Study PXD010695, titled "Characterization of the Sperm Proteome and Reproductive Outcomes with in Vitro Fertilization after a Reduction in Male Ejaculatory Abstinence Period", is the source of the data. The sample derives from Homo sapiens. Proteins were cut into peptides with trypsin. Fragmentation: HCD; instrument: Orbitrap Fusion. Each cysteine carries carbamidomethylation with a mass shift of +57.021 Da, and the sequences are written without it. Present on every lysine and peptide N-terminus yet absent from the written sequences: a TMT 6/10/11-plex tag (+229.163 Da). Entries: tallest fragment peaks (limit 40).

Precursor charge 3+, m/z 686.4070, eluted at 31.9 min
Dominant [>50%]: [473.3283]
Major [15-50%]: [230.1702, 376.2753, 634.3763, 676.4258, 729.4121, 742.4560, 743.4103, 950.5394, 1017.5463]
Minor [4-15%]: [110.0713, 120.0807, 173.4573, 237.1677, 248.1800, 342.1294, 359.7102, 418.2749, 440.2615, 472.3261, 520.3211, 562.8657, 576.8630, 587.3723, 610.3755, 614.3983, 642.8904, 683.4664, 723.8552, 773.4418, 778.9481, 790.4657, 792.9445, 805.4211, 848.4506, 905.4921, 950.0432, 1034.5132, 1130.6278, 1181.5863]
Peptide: KFTFGLDW[Dioxidation]VPK
Conf.: 0.90
Molecular formula: C91[13C]12H156N17[15N]3O23; Precursor mass error: +1.3 ppm; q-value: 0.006; Observed mass: 2056.199 Da
Peak assignments: [(473.3283, "y2"), (743.4103, "b8++"), (634.3763, "b7++"), (376.2753, "y1"), (230.1702, "cleaved tag"), (792.9445, "b9++"), (120.0807, "imm. F"), (520.3211, "b5++"), (576.8630, "b6++"), (905.4921, "y5"), (773.4418, "y4-NH3"), (790.4657, "y4"), (237.1677, "y2++"), (418.2749, "b3++")]